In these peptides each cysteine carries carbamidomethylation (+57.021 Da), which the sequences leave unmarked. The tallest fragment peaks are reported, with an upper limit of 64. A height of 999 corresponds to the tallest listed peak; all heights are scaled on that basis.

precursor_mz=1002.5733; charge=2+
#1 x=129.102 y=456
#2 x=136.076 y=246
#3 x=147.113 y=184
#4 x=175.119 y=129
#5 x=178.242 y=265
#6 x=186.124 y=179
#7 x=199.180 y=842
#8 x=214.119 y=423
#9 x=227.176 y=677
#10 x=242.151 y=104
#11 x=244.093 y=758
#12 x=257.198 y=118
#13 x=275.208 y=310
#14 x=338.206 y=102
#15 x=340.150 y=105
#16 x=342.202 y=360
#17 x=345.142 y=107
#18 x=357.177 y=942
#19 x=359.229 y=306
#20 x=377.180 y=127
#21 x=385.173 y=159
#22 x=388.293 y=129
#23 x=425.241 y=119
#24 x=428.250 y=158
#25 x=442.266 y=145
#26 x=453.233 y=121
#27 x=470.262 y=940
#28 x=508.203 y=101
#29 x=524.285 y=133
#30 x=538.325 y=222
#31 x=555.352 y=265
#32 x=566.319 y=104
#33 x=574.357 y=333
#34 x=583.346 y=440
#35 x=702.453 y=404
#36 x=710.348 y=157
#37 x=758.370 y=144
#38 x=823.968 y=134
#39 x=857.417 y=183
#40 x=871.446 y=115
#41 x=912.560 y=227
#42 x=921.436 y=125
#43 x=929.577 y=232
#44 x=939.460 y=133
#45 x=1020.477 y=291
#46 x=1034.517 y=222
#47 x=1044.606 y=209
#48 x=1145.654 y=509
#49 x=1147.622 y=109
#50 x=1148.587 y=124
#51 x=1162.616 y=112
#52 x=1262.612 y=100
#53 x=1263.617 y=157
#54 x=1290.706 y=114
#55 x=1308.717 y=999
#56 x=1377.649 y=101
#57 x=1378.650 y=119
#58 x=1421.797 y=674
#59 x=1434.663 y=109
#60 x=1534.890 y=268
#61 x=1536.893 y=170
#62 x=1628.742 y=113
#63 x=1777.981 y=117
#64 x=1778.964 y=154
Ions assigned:
* 147.113 = y1
* 275.208 = y2
* 388.293 = y3
* 574.357 = y5
* 702.453 = y6
* 929.577 = y8
* 1044.606 = y9
* 1145.654 = y10
* 1308.717 = y11
* 1421.797 = y12
* 1534.890 = y13
* 1777.981 = y15
* 227.176 = b2
* 342.202 = b3
* 470.262 = b4
* 583.346 = b5
* 129.102 = y1-H2O
* 257.198 = y2-H2O
* 912.560 = y8-NH3
* 1290.706 = y11-H2O
* 453.233 = b4-NH3
* 566.319 = b5-NH3
* 199.180 = a2
* 442.266 = a4
* 555.352 = a5
* 186.124 = int KG
* 242.151 = int QL
* 244.093 = int DQ
* 345.142 = int TDQ
* 357.177 = int IDQ
* 428.250 = int KGEI
* 508.203 = int YTDQ
* 136.076 = imm(Y)
Possible peptides:
- LIDQLLYTDQVKGEIKK [99%]
PTMs: none
Calculated monoisotopic mass: 2003.1303 Da
Explained intensity: 70%
Backbone bonds with an ion: 13 of 16
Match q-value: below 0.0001
Source protein: Signal peptide peptidase SppA (sppA, A0A2M8MAL7)
Residues: 257-273
Organism: Prevotella intermedia
Observed mass: 2003.132 Da
Residues the ladder does not order: Q10-V11, G13-E14
Apparently also in the isolation window: VNYSYDNKYFGEVSYR/2 at m/z 1002.46, with y1 175.119, b2 214.119, b3 377.180, y4 524.285, y6 710.348, y7 857.417, y8 1020.477, y10 1262.612, y11 1377.649

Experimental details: Origin (species): Prevotella intermedia ATCC 25611 = DSM 20706. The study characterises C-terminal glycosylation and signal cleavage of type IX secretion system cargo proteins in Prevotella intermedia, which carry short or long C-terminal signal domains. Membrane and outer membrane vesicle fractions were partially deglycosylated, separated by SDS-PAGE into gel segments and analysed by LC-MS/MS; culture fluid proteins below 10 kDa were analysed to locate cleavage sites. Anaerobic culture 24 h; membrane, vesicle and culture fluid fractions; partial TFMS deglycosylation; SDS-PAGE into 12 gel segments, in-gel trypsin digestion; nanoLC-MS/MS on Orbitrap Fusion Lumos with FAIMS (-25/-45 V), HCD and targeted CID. Experimental condition: strain: ATCC 25611; medium: brain-heart infusion and tryptic soy broth with hemin, vitamin K and cysteine; time: 24 h growth. Peptides were generated by digestion with trypsin. Acquisition was done on Orbitrap Fusion Lumos.